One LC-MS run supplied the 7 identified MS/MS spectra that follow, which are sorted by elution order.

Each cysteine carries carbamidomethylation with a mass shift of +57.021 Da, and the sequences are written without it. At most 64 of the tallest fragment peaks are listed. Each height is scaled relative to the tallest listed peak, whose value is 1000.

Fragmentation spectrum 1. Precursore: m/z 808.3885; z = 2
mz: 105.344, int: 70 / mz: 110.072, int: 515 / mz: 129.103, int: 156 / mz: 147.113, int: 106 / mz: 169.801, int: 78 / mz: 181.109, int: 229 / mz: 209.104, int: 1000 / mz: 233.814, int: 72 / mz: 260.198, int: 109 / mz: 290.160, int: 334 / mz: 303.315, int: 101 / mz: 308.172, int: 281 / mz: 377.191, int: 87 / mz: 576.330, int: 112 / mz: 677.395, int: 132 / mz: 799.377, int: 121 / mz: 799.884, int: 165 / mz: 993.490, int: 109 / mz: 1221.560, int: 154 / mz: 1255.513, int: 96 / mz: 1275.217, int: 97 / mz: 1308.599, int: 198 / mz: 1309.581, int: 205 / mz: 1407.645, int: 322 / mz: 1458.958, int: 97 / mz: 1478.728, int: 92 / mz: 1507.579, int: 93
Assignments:
y1 +K 147.11
y2 +L 260.20
y5 +SQT 576.33
y6 +T 677.40
y9 +NSD 993.49
y11 +NN 1221.56
y12 +S 1308.60
y13 +V 1407.65
y14 +A 1478.73
b2 +HA 209.10
b3 +V 308.17
b12 1255.51
y1-H2O 129.10
b3-H2O 290.16
b4-H2O 377.19
a2 181.11
parent-H2O++ 799.38
parent-NH3++ 799.88
imm. H 110.07
Best candidate: HAVSNNNSDTSQTLK
Assignment confidence: confident

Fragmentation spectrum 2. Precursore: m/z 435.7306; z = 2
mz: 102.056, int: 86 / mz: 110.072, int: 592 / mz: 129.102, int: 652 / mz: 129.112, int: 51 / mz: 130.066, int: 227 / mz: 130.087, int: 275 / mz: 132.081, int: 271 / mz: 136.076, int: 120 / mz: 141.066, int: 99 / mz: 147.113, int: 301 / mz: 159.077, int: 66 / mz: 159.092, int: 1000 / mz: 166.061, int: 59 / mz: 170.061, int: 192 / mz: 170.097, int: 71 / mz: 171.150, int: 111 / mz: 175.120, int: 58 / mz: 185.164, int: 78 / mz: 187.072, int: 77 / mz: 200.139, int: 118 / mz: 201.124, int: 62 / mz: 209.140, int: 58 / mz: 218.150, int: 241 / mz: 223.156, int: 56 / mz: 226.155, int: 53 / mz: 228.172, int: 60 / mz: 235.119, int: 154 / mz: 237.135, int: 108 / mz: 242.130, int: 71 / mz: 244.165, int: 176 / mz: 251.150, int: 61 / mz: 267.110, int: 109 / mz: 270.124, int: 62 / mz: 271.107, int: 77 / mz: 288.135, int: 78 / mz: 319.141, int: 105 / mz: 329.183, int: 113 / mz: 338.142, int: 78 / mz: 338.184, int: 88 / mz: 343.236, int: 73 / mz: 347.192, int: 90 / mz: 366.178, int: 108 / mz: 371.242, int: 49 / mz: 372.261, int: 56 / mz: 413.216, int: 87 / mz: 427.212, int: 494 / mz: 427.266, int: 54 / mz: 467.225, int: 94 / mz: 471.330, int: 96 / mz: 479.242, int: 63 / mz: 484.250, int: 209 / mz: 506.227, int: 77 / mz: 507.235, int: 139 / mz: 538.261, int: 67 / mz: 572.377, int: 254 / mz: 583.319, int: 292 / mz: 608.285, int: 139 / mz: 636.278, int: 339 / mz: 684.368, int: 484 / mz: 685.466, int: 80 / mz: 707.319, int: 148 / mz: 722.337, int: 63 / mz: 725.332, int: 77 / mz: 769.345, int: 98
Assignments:
y1 +K 147.11
y2 +A 218.15
y3 +E 347.19
y4 +H 484.25
y5 +V 583.32
y6 +T 684.37
b2 +WT 288.14
y1-H2O 129.10
y1-NH3 130.09
y2-H2O 200.14
y2-NH3 201.12
y3-H2O 329.18
y4-NH3 467.23
b2-H2O 270.12
parent-NH3++ 427.21
internal VH-CO 209.14
internal VH 237.14
internal HE 267.11
internal TVH 338.18
internal VHE 366.18
imm. E 102.06
imm. H 110.07
imm. W 159.09
Best candidate: WTVHEAK
Assignment confidence: fairly confident

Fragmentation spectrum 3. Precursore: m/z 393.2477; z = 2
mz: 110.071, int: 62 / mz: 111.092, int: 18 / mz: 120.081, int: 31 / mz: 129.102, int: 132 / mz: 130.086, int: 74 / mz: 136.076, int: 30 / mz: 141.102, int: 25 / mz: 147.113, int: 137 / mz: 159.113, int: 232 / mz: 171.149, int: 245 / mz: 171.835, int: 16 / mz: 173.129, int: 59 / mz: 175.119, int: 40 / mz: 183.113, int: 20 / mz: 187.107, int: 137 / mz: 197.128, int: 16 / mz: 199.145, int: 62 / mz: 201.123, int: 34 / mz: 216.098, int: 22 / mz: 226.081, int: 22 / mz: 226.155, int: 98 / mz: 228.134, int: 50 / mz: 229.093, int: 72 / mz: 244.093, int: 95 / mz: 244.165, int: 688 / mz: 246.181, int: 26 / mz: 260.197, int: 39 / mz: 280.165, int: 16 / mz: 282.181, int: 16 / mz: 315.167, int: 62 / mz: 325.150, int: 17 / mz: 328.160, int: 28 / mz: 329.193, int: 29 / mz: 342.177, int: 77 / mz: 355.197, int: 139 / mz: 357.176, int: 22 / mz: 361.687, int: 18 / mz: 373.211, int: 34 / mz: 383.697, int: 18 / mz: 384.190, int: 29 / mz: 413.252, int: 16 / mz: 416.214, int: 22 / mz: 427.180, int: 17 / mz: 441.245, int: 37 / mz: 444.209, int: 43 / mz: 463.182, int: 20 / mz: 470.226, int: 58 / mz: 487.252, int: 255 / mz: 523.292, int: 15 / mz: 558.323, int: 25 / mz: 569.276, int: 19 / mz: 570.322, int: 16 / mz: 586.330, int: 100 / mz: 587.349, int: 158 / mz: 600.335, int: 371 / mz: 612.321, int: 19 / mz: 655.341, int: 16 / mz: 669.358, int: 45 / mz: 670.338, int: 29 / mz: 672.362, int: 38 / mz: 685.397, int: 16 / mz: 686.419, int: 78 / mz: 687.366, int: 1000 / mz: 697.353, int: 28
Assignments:
y1 +K 147.11
y2 +V 246.18
y5 +NNI 587.35
y6 +V 686.42
b2 +VV 199.15
y1-H2O 129.10
y1-NH3 130.09
y5-NH3 570.32
b5-NH3 523.29
a2 171.15
Best candidate: VVNNIVK
Assignment confidence: fairly confident

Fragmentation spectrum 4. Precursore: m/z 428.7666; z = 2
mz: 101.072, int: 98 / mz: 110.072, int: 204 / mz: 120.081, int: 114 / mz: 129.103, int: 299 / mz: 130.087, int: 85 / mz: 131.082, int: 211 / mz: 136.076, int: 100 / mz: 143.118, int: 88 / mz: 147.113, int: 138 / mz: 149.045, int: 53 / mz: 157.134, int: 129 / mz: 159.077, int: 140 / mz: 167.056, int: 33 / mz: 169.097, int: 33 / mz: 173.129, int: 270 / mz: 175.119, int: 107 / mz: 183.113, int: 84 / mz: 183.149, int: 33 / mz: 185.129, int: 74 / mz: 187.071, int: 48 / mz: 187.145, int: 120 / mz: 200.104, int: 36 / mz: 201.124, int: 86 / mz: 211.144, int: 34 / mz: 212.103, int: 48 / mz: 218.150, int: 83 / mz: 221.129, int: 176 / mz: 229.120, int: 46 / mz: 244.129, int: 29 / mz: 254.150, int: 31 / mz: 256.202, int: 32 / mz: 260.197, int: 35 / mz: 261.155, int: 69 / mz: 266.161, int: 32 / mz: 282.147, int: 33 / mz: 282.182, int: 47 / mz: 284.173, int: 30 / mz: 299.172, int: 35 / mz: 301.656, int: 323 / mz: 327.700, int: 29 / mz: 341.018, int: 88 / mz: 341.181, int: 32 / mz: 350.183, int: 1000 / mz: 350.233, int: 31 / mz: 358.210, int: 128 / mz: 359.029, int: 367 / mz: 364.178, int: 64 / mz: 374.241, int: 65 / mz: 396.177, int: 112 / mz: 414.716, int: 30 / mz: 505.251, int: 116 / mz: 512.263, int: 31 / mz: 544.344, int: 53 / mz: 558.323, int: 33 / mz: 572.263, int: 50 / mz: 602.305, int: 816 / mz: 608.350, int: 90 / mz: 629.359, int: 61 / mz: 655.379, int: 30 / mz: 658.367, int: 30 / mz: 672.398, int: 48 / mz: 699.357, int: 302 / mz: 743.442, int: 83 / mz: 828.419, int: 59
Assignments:
y1 +K 147.11
y2 +N 261.16
y3 +L 374.24
y5 +AV 544.34
y6 +Q 672.40
y7 +A 743.44
b2 +IA 185.13
y1-H2O 129.10
y1-NH3 130.09
y2-NH3 244.13
y6-NH3 655.38
a2 157.13
imm. Q 101.07
Best candidate: IAQAVLNK
Assignment confidence: fairly confident

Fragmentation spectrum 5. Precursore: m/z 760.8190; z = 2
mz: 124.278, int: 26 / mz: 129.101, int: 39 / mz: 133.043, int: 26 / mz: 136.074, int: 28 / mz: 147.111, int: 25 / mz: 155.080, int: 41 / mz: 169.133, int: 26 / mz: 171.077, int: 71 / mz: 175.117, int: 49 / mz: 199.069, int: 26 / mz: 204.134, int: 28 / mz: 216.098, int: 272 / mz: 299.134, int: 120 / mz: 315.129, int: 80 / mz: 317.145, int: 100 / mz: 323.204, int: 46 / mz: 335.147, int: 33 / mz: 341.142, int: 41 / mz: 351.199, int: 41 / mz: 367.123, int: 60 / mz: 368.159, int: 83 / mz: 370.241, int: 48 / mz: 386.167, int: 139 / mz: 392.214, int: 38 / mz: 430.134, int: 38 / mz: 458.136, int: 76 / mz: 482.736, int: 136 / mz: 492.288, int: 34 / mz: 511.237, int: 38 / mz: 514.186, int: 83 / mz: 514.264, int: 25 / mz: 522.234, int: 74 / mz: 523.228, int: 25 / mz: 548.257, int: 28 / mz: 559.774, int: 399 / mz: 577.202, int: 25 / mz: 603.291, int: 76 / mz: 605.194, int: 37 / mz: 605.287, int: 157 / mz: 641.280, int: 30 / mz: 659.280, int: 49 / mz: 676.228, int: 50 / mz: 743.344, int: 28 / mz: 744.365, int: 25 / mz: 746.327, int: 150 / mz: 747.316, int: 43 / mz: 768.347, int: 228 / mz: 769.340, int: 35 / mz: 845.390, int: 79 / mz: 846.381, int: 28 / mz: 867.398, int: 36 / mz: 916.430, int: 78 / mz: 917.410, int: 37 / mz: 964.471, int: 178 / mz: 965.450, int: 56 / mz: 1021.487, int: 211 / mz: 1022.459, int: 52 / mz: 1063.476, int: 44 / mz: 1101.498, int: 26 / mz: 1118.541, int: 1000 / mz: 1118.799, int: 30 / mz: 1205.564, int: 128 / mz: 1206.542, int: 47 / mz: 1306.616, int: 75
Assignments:
y1 +K 147.11
y2 +G 204.13
y5 +GCT 522.23
y6 +H 659.28
y7 +S 746.33
y8 +V 845.39
y9 +A 916.43
b4 458.14
b5 +F 605.19
b6 +A 676.23
y1-H2O 129.10
y6-H2O 641.28
a5 577.20
imm. C(cam) 133.04
Best candidate: [Gln->pyro-Glu]-QEGCFAVSHGCTGK
Assignment confidence: fairly confident

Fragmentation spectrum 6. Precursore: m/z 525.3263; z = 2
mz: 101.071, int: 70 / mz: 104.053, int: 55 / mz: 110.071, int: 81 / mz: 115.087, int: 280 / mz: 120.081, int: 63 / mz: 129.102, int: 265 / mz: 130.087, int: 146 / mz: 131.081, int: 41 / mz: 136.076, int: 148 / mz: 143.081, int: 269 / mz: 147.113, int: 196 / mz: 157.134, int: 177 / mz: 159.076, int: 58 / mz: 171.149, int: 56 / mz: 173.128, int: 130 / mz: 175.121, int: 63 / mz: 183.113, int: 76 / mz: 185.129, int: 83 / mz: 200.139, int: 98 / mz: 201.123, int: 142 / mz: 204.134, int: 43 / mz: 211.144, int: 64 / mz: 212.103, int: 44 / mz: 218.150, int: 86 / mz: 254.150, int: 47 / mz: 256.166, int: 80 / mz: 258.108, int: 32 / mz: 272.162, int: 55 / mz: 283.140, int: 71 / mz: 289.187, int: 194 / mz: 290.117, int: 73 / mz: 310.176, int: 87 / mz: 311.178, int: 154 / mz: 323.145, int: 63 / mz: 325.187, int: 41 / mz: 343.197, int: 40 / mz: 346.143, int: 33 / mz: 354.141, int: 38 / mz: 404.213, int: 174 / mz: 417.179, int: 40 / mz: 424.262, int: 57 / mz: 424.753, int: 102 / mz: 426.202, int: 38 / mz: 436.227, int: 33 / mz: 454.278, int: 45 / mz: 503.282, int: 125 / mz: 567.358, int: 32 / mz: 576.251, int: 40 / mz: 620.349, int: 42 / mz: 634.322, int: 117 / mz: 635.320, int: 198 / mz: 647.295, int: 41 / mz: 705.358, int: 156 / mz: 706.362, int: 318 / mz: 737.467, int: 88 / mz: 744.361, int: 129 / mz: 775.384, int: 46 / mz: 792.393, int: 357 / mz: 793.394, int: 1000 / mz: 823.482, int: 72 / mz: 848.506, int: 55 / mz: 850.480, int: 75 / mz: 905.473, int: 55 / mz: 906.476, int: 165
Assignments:
y1 +K 147.11
y2 +G 204.13
y4 +HL 454.28
y5 +L 567.36
y7 +GL 737.47
b2 +LA 185.13
y1-H2O 129.10
y1-NH3 130.09
y8-NH3 848.51
y8-NH3++ 424.75
a2 157.13
imm. Q 101.07
imm. H 110.07
Best candidate: LAQGLLHLGK
Assignment confidence: fairly confident

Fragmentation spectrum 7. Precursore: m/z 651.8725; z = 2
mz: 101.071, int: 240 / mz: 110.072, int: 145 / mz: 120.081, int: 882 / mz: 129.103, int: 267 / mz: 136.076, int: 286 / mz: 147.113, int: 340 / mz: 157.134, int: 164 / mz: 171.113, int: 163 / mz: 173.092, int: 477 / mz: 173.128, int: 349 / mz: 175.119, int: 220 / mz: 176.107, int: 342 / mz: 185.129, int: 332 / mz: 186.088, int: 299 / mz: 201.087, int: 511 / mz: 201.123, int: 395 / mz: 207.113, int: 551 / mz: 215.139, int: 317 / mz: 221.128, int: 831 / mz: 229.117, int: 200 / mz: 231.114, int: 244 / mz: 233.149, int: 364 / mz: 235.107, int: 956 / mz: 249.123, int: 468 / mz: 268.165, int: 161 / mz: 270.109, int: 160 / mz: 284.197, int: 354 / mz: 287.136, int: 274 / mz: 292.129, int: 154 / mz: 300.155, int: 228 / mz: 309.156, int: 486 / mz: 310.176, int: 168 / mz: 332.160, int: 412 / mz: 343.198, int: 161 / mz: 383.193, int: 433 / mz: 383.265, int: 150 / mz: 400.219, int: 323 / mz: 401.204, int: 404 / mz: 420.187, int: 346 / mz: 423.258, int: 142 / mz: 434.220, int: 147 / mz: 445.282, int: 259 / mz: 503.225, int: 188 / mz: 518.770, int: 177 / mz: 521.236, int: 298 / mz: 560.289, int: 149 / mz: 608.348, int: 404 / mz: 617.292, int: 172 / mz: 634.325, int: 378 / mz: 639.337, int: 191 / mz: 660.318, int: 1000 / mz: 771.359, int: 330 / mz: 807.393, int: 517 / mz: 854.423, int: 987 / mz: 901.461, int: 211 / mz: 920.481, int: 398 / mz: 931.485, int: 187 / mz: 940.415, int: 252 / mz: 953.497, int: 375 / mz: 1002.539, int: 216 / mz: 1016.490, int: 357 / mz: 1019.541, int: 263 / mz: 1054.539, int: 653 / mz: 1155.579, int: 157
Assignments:
y1 +R 175.12
y8 807.39
y9 +L 920.48
y10 +V 1019.54
b2 +AI 185.13
b3 +V 284.20
b4 +V 383.27
a2 157.13
Best candidate: AIVVLSTTGNTAR
Assignment confidence: fairly confident
Another precursor seems to contribute: ATIDLQPEDATK, 2+, precursor 651.34. Ions: y1 147.11, b2 173.09, b4 401.20, y6 660.32, y8 901.46, y9 1016.49

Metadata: The proteins underwent trypsin digestion. Fragmentation | HCD.